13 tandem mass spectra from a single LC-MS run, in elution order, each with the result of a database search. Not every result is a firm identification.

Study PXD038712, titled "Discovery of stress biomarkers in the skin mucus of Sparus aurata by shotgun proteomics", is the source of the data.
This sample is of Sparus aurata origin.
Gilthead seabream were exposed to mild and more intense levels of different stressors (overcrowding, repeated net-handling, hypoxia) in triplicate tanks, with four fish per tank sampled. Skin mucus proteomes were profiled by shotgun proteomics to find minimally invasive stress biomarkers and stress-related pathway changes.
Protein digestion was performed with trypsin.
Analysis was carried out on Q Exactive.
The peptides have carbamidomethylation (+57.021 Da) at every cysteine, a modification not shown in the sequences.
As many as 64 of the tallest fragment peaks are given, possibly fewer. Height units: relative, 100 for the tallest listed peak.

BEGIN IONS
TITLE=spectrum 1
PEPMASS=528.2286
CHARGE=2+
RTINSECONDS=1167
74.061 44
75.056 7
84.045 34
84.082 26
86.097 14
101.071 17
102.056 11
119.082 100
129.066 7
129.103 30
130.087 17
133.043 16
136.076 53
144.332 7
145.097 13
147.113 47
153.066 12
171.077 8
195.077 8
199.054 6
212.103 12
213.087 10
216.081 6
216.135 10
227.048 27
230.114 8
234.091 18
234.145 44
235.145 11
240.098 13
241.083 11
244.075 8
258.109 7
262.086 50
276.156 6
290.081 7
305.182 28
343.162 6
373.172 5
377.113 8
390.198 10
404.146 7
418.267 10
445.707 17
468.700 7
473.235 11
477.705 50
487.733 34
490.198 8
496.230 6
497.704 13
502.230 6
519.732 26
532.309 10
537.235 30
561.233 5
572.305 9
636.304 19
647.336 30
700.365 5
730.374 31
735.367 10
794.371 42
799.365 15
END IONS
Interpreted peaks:
b2: 262.09
y8++: 477.71
y1: 147.11
y2: 234.15
a1: 74.06
y7: 794.37
y7-CH4SO: 730.37
y6: 647.34
y1-H2O: 129.10
y3: 305.18
immonium K-NH3: 84.08
a2: 234.09
y8-CH4SO++: 445.71
y1-NH3: 130.09
immonium C(cam): 133.04
immonium L/I: 86.10
y5: 532.31
y2-H2O: 216.14
y4: 418.27
internal M[Oxidation]DNL: 490.20
b2-H2O: 244.08
internal M[Oxidation]DN: 377.11
y8-H2O++: 468.70
parent-CH4SO++: 496.23
internal DNL: 343.16
Best match: TCM[Oxidation]DNLASK
Estimated confidence: 0.99
Next best: none found
Molecular formula: C40H70N12O17S2 | Calculated mass: 1054.4423 Da | Mass error: +0.3 ppm | Bonds covered: 8 of 8 | Neutral mass: 1054.443 Da

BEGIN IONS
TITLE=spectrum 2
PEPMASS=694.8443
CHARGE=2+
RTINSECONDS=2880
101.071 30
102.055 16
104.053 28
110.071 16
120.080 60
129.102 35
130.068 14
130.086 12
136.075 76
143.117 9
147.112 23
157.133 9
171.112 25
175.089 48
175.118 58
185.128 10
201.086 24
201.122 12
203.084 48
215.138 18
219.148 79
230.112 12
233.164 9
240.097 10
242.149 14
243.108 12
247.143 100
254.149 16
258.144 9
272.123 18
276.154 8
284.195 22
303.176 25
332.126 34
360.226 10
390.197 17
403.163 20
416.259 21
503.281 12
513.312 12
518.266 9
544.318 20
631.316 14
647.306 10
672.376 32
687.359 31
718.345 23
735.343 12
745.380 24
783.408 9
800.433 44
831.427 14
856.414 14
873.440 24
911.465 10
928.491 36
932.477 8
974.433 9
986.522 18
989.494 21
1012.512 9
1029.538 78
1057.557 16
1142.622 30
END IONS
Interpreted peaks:
a2: 175.09
b2: 203.08
y1-H2O: 129.10
b3: 332.13
immonium Q: 101.07
immonium M: 104.05
y6: 745.38
y7: 873.44
y1: 147.11
b4: 403.16
internal AEA: 272.12
y8: 986.52
y3: 390.20
y9: 1057.56
immonium E: 102.06
y7-NH3: 856.41
y1-NH3: 130.09
y4: 503.28
y2-H2O: 258.14
y2: 276.15
Best match: MAEALQNQLNEK
Estimated confidence: 0.99
Next best: none found
Molecular formula: C57H97N17O21S | Calculated mass: 1387.6766 Da | Mass error: -1.8 ppm | Bonds covered: 9 of 11 | Neutral mass: 1387.674 Da
Likely interfering peptide: VFITQQQQIQR, charge 2, m/z 694.88; its peaks: y1 175.12, b2 247.14, y2 303.18, b3 360.23, y3 416.26, y4 544.32, y5 672.38, y6 800.43, y7 928.49, y8 1029.54, y9 1142.62

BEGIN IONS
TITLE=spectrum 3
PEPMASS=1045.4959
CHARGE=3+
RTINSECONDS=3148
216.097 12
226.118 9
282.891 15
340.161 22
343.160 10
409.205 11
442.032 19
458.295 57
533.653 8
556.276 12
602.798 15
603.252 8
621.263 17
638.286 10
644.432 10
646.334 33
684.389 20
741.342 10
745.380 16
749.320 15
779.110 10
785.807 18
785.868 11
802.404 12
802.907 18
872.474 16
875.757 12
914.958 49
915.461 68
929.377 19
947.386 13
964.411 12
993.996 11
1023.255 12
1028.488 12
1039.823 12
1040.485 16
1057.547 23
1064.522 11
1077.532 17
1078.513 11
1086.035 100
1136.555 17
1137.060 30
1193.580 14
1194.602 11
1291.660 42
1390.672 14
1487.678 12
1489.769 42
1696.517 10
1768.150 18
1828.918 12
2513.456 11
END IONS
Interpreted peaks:
y21++: 1086.04
y17++ iso1: 915.46
y4: 458.30
y17++: 914.96
y12: 1291.66
y14: 1489.77
y12++: 646.33
y22++ iso1: 1137.06
y10: 1057.55
internal PQN: 340.16
y6: 684.39
y15++ iso1: 802.91
y22++: 1136.56
b7: 621.26
y21-NH3++: 1077.53
y14++: 745.38
y8: 872.47
b8: 749.32
y23++: 1193.58
b10-NH3: 947.39
parent-NH3+++: 1039.82
y15++: 802.40
internal SQ: 216.10
b10: 964.41
y17: 1828.92
y11: 1194.60
y19++: 994.00
internal TPSG: 343.16
internal PQ: 226.12
b7-H2O: 603.25
Best match: GFGGSSQQNTPSGTPQNPTPHGQSTPEPTLK
Estimated confidence: 0.90
Next best: none found
Molecular formula: C132H204N40O49 | Calculated mass: 3133.4701 Da | Mass error: -1.3 ppm | Bonds covered: 14 of 30 | Neutral mass: 3133.466 Da

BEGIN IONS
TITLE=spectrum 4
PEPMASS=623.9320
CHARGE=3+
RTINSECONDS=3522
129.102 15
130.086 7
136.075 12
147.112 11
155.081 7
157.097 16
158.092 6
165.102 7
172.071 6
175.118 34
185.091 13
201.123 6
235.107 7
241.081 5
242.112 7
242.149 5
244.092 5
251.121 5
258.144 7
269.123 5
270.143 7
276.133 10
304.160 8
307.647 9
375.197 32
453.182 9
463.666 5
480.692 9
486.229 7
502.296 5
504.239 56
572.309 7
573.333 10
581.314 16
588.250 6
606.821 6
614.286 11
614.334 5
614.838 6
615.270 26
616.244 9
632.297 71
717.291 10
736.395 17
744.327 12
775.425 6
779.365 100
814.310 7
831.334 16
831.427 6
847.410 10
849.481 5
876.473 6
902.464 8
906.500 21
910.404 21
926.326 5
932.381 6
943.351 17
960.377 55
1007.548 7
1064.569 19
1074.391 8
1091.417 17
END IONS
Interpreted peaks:
y6: 779.37
y5: 632.30
y4: 504.24
b9: 960.38
y1: 175.12
y3: 375.20
y5-NH3: 615.27
y7: 910.40
b9-NH3: 943.35
b10: 1091.42
b8: 831.33
immonium Y: 136.08
y5-H2O: 614.29
internal FQ: 276.13
b7: 717.29
b9++: 480.69
b5: 453.18
b6: 616.24
y5-H2O++: 307.65
b10-NH3: 1074.39
y2: 304.16
y4-H2O: 486.23
b8-NH3: 814.31
b2: 172.07
y1-NH3: 158.09
a9: 932.38
a6: 588.25
internal NE: 244.09
Best match: NGGSHYTNEMFQEAER
Estimated confidence: 0.99
Next best: none found
Molecular formula: C77H112N24O29S | Calculated mass: 1868.7748 Da | Mass error: -0.3 ppm | Bonds covered: 12 of 15 | Neutral mass: 1868.774 Da
Likely interfering peptide: SPGTGLYANLQK, charge 2, m/z 624.83; its peaks: y1 147.11, b2 185.09, b3 242.11, y4 502.30, y5 573.33, y6 736.40, y7 849.48, y8 906.50, y9 1007.55, y10 1064.57

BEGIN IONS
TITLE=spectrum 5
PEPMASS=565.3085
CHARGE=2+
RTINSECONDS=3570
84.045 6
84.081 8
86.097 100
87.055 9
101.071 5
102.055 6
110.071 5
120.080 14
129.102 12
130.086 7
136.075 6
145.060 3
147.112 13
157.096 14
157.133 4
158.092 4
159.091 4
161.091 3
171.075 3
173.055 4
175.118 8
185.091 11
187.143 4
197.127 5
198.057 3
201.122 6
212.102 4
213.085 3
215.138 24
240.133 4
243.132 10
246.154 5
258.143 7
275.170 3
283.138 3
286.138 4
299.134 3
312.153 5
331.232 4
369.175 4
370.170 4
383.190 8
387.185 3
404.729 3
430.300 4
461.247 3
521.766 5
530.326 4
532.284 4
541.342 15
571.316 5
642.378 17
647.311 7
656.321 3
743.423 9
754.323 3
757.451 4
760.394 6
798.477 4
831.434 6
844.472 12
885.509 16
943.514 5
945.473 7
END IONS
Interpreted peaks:
immonium L/I: 86.10
y6: 642.38
y1: 147.11
y8: 844.47
y1-H2O: 129.10
y7: 743.42
immonium K-NH3: 84.08
internal PDVA: 383.19
y1-NH3: 130.09
a3: 258.14
internal PDV: 312.15
y4: 430.30
y3: 331.23
b4-H2O: 369.18
b3: 286.14
b2: 173.06
a2: 145.06
b4: 387.19
Best match: GDITTPDVAIK
Estimated confidence: 0.99
Next best: none found
Molecular formula: C49H84N12O18 | Calculated mass: 1128.6027 Da | Mass error: -0.2 ppm | Bonds covered: 7 of 10 | Neutral mass: 1128.602 Da

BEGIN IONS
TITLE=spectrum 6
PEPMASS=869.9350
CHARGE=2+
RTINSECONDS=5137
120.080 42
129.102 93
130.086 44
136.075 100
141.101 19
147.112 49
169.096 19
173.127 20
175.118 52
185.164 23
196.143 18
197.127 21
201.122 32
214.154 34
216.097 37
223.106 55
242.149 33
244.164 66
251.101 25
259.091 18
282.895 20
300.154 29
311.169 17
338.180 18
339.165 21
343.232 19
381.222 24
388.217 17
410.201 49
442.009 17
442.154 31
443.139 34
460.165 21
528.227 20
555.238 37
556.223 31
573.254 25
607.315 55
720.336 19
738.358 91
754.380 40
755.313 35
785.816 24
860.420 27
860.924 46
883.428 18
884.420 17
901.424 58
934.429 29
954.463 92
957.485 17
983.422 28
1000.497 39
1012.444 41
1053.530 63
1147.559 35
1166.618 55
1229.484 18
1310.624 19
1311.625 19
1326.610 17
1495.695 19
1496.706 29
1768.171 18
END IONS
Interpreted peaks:
y1-H2O: 129.10
y8: 954.46
y2: 244.16
y9: 1053.53
y10: 1166.62
y5: 607.32
y1: 147.11
parent-H2O++: 860.92
y1-NH3: 130.09
immonium F: 120.08
y6: 754.38
b2: 216.10
b5-H2O: 555.24
b4-NH3: 443.14
b4-H2O: 442.15
b5-NH3: 556.22
b13 iso1: 1496.71
internal VAE: 300.15
y3: 381.22
b4: 460.17
b13: 1495.70
y7: 883.43
Best match: QSEDILVAEFPEHPK
Estimated confidence: 0.99
Next best: none found
Molecular formula: C78H119N19O26 | Calculated mass: 1737.8574 Da | Mass error: -1.1 ppm | Bonds covered: 11 of 14 | Neutral mass: 1737.855 Da

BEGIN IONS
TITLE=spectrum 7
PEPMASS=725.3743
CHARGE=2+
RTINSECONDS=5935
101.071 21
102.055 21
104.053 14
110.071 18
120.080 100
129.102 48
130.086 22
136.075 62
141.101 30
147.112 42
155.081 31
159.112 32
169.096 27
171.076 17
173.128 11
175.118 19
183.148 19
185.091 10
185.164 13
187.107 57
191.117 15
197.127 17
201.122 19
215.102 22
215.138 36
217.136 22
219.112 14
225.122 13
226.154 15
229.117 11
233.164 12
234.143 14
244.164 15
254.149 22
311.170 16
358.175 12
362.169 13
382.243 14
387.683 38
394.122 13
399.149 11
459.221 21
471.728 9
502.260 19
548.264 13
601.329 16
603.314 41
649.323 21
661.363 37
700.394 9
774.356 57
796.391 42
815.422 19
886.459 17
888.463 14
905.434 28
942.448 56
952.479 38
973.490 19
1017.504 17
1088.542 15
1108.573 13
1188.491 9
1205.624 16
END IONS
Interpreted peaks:
immonium F: 120.08
y1-H2O: 129.10
y1: 147.11
y1-NH3: 130.09
a1: 101.07
b4-NH3: 459.22
y10: 973.49
y8: 815.42
y5: 502.26
y9: 886.46
y6: 601.33
y2: 244.16
y2-H2O: 226.15
b3-NH3: 358.18
y7: 700.39
Best match: QFVTSADVVSGNPK selected as M+1
Estimated confidence: 0.90
Next best: none found
Molecular formula: C63H101N17O22 | Calculated mass: 1447.7307 Da | Bonds covered: 8 of 13 | Neutral mass: 1448.734 Da (M+1 peak)

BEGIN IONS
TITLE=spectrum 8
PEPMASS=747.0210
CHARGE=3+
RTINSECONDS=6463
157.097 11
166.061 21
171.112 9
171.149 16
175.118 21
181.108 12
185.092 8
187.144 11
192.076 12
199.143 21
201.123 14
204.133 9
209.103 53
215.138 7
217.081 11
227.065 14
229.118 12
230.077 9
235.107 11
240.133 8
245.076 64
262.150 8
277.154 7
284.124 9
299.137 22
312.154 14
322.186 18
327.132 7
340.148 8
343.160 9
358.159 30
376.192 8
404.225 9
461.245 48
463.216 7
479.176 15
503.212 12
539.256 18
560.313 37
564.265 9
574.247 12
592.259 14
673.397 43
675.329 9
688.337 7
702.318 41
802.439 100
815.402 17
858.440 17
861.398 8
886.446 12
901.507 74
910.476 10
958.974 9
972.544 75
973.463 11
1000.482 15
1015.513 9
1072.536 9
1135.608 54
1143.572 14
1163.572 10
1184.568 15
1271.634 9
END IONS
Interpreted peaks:
y5: 702.32
a2: 299.14
y1: 175.12
y4: 539.26
y6: 815.40
y10: 1184.57
y8: 1000.48
y7: 886.45
y3: 376.19
b2: 327.13
Best match: YYSEAVDLNPSNAIYYSNR
Estimated confidence: 0.90
Next best: none found
Molecular formula: C100H143N25O34 | Calculated mass: 2238.0229 Da | Mass error: +8.1 ppm | Bonds covered: 9 of 18 | Neutral mass: 2238.041 Da

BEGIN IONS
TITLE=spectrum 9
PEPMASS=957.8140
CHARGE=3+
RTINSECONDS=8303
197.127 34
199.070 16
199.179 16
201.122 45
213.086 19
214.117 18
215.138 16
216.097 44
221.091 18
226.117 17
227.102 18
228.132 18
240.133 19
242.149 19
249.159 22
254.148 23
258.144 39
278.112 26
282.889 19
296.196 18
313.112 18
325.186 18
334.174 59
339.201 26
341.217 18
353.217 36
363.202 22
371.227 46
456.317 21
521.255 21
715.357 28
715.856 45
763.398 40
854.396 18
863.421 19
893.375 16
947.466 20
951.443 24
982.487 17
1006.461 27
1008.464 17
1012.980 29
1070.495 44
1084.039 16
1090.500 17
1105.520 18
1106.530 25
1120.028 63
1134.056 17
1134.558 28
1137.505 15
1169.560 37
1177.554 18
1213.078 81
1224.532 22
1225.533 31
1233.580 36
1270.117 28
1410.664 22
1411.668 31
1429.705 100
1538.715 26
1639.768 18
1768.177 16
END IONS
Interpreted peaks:
y22++: 1213.08
y20++: 1120.03
b3: 334.17
y19++: 1070.50
y2-H2O: 258.14
y21++: 1169.56
y18++: 1012.98
y5: 521.26
y8: 854.40
Best match: LGYISVVDTLRPMTDENLTTMSASEK
Estimated confidence: 0.90
Next best: none found
Molecular formula: C122H203N31O44S2 | Calculated mass: 2870.4042 Da | Mass error: +5.6 ppm | Bonds covered: 8 of 25 | Neutral mass: 2870.420 Da

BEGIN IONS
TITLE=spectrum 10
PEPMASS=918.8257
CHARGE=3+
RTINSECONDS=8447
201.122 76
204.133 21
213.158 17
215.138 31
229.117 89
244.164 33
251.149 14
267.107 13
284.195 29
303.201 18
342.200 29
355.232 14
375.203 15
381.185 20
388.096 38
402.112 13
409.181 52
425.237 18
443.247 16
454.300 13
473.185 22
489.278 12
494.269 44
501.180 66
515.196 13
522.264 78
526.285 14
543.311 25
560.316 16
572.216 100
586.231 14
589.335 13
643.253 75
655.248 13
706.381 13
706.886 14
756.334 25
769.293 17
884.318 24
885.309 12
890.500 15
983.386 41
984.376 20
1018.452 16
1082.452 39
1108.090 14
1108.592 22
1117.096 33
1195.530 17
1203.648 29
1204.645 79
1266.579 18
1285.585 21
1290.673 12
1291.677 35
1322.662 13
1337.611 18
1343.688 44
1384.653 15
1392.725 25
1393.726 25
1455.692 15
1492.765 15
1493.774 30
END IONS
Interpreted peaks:
b5: 522.26
b4: 409.18
a5: 494.27
y13: 1343.69
y22++: 1117.10
y22-NH3++: 1108.59
y2: 204.13
a4: 381.19
y3: 303.20
y8-NH3++: 443.25
y5: 560.32
b14++ iso1: 706.89
y22-H2O++: 1108.09
b14++: 706.38
y4: 489.28
Best match: AAEHLPALAVLSHTPDGATQTIAWVGK
Estimated confidence: 0.90
Next best: none found
Molecular formula: C124H196N34O37 | Calculated mass: 2753.4501 Da | Mass error: +1.9 ppm | Bonds covered: 7 of 26 | Neutral mass: 2753.455 Da

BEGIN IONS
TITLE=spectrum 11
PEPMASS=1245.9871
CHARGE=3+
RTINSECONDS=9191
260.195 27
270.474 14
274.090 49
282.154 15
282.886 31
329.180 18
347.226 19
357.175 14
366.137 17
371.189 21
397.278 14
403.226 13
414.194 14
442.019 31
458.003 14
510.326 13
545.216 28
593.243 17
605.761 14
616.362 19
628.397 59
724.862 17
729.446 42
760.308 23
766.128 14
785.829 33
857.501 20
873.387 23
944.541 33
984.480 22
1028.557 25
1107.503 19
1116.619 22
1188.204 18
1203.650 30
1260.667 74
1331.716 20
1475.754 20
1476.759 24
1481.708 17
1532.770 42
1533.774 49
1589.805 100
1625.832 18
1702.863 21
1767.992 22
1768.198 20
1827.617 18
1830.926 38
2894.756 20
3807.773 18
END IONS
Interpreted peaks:
y17: 1589.81
y12: 1260.67
y16 iso1: 1533.77
y16: 1532.77
y6: 729.45
y20: 1830.93
y8: 944.54
y11: 1203.65
b6-H2O: 545.22
y2: 260.20
y15 iso1: 1476.76
b8-H2O: 760.31
b9-H2O: 873.39
y10: 1116.62
y18: 1702.86
y15: 1475.75
y13: 1331.72
y7: 857.50
y5: 616.36
b11-H2O: 1107.50
internal NTL: 329.18
internal LLVA: 397.28
internal LQD: 357.18
Best match: SDSSSVNTLFSPLLVASSLGALGGGSAGSTASQLQDLLK
Estimated confidence: 0.90
Next best: none found
Molecular formula: C160H267N43O59 | Calculated mass: 3734.9214 Da | Mass error: +4.8 ppm | Bonds covered: 14 of 38 | Neutral mass: 3734.939 Da

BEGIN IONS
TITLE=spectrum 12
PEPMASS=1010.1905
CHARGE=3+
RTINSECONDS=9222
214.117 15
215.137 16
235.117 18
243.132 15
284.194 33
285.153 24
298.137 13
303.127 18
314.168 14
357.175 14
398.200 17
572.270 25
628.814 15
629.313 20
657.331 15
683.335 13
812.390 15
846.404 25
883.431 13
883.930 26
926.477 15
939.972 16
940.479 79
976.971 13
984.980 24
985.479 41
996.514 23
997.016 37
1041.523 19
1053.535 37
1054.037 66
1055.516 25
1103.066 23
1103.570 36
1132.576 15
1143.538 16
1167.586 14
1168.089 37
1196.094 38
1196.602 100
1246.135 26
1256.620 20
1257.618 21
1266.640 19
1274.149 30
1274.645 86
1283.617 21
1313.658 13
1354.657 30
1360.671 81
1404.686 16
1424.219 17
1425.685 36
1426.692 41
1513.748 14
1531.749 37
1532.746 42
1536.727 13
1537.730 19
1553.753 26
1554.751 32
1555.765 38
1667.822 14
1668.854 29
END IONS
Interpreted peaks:
y12: 1360.67
b17-NH3++: 940.48
b14: 1555.77
b15: 1668.85
b3: 285.15
b17-H2O++: 939.97
y10: 1132.58
b12++: 657.33
b12: 1313.66
Best match: NAVAACQIIRDTLELPMTAEELLAETR
Estimated confidence: 0.60
Next best: none found
Neutral mass: 3027.550 Da

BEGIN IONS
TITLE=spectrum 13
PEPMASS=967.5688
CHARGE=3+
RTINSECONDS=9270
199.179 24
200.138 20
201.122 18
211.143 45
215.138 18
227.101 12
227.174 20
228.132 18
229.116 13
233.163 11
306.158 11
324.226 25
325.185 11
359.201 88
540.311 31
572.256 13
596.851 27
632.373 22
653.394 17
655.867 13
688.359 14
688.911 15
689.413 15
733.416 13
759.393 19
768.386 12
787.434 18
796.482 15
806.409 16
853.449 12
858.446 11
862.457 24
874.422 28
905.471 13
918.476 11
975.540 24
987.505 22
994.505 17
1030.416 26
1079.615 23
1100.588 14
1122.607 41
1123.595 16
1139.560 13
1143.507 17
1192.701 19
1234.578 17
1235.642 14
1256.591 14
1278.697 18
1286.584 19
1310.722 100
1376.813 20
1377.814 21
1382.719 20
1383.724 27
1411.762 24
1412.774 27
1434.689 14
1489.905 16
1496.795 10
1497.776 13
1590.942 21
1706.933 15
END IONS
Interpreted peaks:
y12: 1310.72
y3: 359.20
internal PI: 211.14
b10++: 540.31
y8: 874.42
b11++: 596.85
y13 iso1: 1412.77
internal PIL: 324.23
a2: 199.18
y13: 1411.76
b10: 1079.62
y9: 987.51
b13 iso1: 1377.81
b15: 1590.94
b2: 227.17
b13: 1376.81
b11: 1192.70
y7: 759.39
internal LD-CO: 201.12
internal IT: 215.14
b12++: 653.39
b14: 1489.91
b13++ iso1: 689.41
b13++: 688.91
y10: 1100.59
y6: 688.36
internal LD: 229.12
y12++: 655.87
internal PE: 227.10
Best match: LIGSVIRNPEILAITPILLDALTDPSR
Estimated confidence: 0.99
Next best: none found
Molecular formula: C131H226N34O39 | Calculated mass: 2899.6746 Da | Mass error: +3.4 ppm | Bonds covered: 13 of 26 | Neutral mass: 2899.685 Da